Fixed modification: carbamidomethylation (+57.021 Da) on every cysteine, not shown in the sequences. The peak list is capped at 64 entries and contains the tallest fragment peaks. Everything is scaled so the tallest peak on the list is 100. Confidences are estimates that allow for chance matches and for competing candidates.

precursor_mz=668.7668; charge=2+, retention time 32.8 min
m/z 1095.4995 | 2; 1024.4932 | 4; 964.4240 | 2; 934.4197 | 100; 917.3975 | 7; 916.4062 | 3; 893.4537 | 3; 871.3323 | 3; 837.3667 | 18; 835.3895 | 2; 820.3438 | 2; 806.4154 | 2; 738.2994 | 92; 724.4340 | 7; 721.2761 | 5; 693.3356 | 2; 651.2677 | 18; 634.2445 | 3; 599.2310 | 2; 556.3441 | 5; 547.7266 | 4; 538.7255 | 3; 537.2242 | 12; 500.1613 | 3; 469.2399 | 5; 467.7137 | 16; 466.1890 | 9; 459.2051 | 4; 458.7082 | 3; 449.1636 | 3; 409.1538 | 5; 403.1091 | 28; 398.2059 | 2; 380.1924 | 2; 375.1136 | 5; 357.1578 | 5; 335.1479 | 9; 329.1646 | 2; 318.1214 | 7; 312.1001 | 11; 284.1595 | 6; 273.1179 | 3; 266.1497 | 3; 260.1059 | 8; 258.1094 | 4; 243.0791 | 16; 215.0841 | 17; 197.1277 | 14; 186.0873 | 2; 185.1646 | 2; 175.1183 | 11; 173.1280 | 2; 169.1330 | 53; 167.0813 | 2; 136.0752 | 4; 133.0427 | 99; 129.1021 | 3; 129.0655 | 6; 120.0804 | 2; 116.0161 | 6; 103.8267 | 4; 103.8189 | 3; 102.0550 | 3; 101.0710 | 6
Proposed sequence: none found
Observed mass: 1335.519 Da

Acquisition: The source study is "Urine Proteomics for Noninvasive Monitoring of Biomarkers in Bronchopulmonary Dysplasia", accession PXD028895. Organism of origin: Homo sapiens. Recorded for this sample: material: urine; time: within 72 hours of birth; extract: MStern Blotting tryptic digest. Digestion of the proteins employed trypsin. Run on Q Exactive, fragmented with HCD.